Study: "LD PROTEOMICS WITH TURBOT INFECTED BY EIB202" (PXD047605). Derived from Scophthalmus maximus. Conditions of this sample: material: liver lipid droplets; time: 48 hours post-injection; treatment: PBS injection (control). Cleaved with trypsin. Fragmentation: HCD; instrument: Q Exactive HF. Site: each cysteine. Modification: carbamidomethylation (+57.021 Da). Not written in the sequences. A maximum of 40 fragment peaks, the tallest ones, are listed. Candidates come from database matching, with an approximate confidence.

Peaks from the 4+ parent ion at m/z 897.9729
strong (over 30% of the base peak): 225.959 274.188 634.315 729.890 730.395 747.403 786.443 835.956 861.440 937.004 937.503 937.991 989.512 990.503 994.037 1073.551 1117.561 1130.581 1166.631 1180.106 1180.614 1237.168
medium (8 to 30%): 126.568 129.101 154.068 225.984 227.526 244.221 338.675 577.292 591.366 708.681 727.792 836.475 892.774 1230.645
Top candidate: SSPGLRPQHLSGLQLVSDLCGGVLQGANIGSTDVR
Posterior probability: 0.90
Error: +4.1 ppm
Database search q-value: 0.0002
Order taken from the database: S1-Q14, S17-D18, L19-C20, G26-A27, S31-D33, V34-R35
Fragment ions:
274.188: y2
577.292: y5
634.315: y6
747.403: y7
861.440: y8
989.512: y10
1117.561: y11
1230.645: y12
729.890: b14++
786.443: b15++
835.956: b16++
937.004: b18++
1073.551: b20++
1130.581: b22++
1180.106: b23++
730.395: b14++ iso1
937.503: b18++ iso1
1180.614: b23++ iso1